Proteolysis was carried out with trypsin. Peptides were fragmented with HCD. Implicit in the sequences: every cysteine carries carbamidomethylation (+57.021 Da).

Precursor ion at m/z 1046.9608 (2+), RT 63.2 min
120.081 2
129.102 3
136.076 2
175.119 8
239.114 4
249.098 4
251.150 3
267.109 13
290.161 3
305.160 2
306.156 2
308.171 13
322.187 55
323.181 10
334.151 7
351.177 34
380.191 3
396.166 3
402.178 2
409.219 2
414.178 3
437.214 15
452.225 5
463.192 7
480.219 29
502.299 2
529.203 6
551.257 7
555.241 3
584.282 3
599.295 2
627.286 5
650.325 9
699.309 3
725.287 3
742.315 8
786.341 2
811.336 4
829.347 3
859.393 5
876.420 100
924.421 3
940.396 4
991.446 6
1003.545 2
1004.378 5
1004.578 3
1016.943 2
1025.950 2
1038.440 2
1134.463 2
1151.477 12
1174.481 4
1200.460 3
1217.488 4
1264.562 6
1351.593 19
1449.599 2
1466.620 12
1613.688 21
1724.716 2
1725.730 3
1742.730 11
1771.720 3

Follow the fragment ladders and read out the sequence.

For the precursor at m/z 1046.9608 in charge state 2+, the neutral mass is 2091.907 Da.

y ladder (C-terminus first), start = water + proton (19.018):
y1 175.119: +156.101 = R
y2 322.187: +147.068 = F
y3 437.214: +115.027 = D
y4 551.257: +114.043 = N
y5 650.325: +99.068 = V
y7 876.420: +226.095 = maybe E + P; order not shown
y8 991.446: +115.026 = D
y9 1151.477: +160.031 = C(+57.02)
y10 1264.562: +113.085 = L/I
y11 1351.593: +87.031 = S
y12 1466.620: +115.027 = D
y13 1613.688: +147.068 = F
y14 1742.730: +129.042 = E
MH+ - last y ion: 350.18 = a stretch that the mass alone does not identify

In the b series, reading runs from the N-terminus and begins at a proton (1.007):
b 351.177: +350.170 = a stretch that the mass alone does not identify
b 480.219: +129.042 = E
b 627.286: +147.067 = F
b 742.315: +115.029 = D
b 829.347: +87.032 = S
b 1217.488: +388.141 = a stretch that the mass alone does not identify
b 1771.720: +554.232 = a stretch that the mass alone does not identify
From the end of the b ladder to the whole peptide (MH+, less water): 303.18 = maybe F + R; order not shown

Putting the steps together: [350.170 Da]EFDSLCD[226.095 Da]VNDFR. This is not a full sequence. Mass does not tell L from I, so L stands for either.

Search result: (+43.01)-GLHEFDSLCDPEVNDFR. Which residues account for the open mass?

350.170: (+43.01)-GLH, 350.170 by calculation
226.095: PE, 226.095 by calculation
Peptide mass: 2091.896 Da (calculated).

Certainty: very strong
Peak assignments: y1+ at 175.119, y2+ at 322.187, y3+ at 437.214, y4+ at 551.257, y5+ at 650.325, y7+ at 876.420, y8+ at 991.446, y9+ at 1151.477, y10+ at 1264.562, y11+ at 1351.593, y12+ at 1466.620, y13+ at 1613.688, y14+ at 1742.730, y15++ at 940.396, b3+ at 351.177, b4+ at 480.219, b5+ at 627.286, b6+ at 742.315, b7+ at 829.347, b10+ at 1217.488, b15+ at 1771.720, y2-NH3+ at 305.160, y7-NH3+ at 859.393, y12-NH3+ at 1449.599, y14-H2O+ at 1724.716, b7-H2O+ at 811.336, b8-H2O+ at 924.421, a3+ at 323.181, a4+ at 452.225, a5+ at 599.295, prec-NH3++ at 1038.440, HE-CO internal at 239.114, HE-H2O internal at 249.098, LH internal at 251.150, HE internal at 267.109, LHE internal at 380.191, HEF-H2O internal at 396.166, HEF internal at 414.178, HEFD internal at 529.203, PEVND internal at 555.241, imm(F) at 120.081, y14-H2O+ 13C at 1725.730